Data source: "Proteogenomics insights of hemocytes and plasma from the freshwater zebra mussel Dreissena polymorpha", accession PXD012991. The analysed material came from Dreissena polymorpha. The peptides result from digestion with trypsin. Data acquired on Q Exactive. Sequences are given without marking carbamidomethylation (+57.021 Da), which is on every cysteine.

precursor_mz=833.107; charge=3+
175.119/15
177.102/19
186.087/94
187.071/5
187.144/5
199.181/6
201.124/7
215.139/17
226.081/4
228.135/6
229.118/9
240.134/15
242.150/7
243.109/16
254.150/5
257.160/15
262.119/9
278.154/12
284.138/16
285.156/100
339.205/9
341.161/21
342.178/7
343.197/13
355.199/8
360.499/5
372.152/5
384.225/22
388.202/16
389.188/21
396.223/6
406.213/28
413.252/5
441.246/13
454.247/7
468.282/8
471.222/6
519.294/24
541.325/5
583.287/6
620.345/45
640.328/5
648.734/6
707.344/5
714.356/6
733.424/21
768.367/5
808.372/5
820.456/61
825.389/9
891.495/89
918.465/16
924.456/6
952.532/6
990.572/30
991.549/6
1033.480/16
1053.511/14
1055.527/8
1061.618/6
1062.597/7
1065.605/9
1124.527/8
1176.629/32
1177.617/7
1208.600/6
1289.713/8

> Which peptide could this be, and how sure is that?
ANVVGPWIENQLDAVASITIQMK
Match confidence: high, 99%
Runners-up: none found

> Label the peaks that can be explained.
ion	m/z
b2	186.087
DA internal	187.071
IT-CO internal	187.144
SI internal	201.124
IT internal	215.139
LD internal	229.118
QL internal	242.150
NQ internal	243.109
VGP internal	254.150
a3	257.160
y2	278.154
PW internal	284.138
b3	285.156
GPW internal	341.161
TIQ internal	343.197
ENQ internal	372.152
b4	384.225
y3-H2O	388.202
y3-NH3	389.188
y3	406.213
a5	413.252
b5	441.246
GPWI internal	454.247
NQLD internal	471.222
y4	519.294
y5	620.345
b7-NH3	707.344
y6	733.424
PWIENQ internal	768.367
y7	820.456
y8	891.495
y9	990.572
y10	1061.618
y11	1176.629
b11	1208.600
y12	1289.713

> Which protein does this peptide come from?
F-actin cross-linking protein (DPMN_090261, A0A9D4KXE1), residues 637 to 659.

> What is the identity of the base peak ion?
The peak at m/z 285.156 comes from b3, that is, the first 3 residues (ANV), charge 1+.